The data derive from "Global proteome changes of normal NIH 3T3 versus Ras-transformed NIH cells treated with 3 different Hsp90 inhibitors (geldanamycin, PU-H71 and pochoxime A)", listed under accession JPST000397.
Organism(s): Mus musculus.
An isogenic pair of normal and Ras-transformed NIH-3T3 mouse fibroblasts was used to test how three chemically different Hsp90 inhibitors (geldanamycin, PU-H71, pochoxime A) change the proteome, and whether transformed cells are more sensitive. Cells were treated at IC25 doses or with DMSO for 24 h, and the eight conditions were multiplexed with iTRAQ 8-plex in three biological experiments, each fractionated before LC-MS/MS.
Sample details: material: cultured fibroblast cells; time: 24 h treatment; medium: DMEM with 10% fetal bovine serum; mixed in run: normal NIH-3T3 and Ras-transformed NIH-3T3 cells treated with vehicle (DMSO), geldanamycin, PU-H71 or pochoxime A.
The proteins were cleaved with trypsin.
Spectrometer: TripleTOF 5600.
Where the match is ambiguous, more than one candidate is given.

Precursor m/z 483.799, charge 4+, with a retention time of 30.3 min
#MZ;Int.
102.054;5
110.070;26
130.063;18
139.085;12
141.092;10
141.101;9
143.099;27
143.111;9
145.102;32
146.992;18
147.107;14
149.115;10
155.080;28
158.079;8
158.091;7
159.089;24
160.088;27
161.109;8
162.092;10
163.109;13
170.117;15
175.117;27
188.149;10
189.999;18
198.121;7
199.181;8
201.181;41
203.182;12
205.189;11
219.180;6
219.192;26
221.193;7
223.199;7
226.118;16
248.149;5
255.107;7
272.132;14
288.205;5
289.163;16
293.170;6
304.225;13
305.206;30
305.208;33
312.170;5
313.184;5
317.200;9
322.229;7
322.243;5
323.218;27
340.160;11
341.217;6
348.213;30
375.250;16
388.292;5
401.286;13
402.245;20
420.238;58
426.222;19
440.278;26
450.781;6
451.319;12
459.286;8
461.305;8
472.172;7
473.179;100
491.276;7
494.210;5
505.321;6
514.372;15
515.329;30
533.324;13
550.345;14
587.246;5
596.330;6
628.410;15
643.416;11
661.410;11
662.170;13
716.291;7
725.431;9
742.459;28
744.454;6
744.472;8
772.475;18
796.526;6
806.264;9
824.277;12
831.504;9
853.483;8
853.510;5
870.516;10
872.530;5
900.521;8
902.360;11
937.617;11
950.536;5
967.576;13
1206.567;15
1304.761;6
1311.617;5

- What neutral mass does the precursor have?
  Neutral mass = 4 × (m/z − 1.00728) = 1931.167 Da.

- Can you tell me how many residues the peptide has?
  It contains 11 residues.

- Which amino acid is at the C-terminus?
  Arginine, R.

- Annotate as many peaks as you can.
  175.117 -> y(1), 289.163 -> y(2), 402.245 -> y(3), 515.329 -> y(4), 628.410 -> y(5), 742.459 -> y(6), 870.516 -> y(7), 967.576 -> y(8), 420.238 -> b(1), 533.324 -> b(2), 1304.761 -> b(6), 158.091 -> y(1)-NH3, 272.132 -> y(2)-NH3, 725.431 -> y(6)-NH3, 853.483 -> y(7)-NH3, 950.536 -> y(8)-NH3, 505.321 -> a(2), 937.617 -> a(3), 340.160 -> internal PQN, 341.217 -> internal NLL

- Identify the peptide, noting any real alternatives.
  [iTRAQ8plex]-DLK[iTRAQ8plex]PQNLLINR
Assignment confidence: near certain

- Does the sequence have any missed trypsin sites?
  Zero missed sites.

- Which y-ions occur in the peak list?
  y1, y2, y3, y4, y5, y6, y7 and y8.